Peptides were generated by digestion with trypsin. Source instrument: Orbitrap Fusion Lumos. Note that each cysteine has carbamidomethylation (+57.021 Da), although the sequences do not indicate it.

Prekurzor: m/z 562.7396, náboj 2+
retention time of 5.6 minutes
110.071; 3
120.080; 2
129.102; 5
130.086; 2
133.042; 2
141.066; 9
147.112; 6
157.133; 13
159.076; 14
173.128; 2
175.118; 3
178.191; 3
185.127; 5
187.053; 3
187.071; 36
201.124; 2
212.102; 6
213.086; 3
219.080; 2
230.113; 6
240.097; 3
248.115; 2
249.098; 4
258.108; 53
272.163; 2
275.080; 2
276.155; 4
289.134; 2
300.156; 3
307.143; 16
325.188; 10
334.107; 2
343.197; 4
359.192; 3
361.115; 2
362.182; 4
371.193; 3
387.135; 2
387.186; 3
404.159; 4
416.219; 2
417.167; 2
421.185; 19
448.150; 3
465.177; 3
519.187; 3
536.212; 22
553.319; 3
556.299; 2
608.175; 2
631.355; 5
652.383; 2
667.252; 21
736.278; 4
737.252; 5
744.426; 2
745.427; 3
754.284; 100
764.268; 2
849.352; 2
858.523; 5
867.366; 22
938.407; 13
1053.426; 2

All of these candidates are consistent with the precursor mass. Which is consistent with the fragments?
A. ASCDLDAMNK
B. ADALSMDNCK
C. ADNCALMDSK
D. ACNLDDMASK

Result: B, ADALSMDNCK. Looking at matched b and y ions, we get 3 for A, 12 for B, 4 for C and 2 for D.

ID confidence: 99%
Fragment annotation:
y1-H2O	129.102
y1-NH3	130.086
imm C(cam)	133.042
y1	147.112
internal AL-CO	157.133
a2	159.076
internal LS-CO	173.128
internal AL	185.127
b2	187.071
internal LS	201.124
internal SM	219.080
a3	230.113
b3-H2O	240.097
b3	258.108
internal NC	275.080
y2-H2O	289.134
internal DAL	300.156
y2	307.143
internal SMD	334.107
a4	343.197
internal MDN	361.115
b4	371.193
internal DALS	387.186
y3-NH3	404.159
y3	421.185
internal SMDN	448.150
y4-NH3	519.187
y4	536.212
y5	667.252
y6-H2O	736.278
y6-NH3	737.252
y6	754.284
y7-H2O	849.352
y7	867.366
y8	938.407
y9	1053.426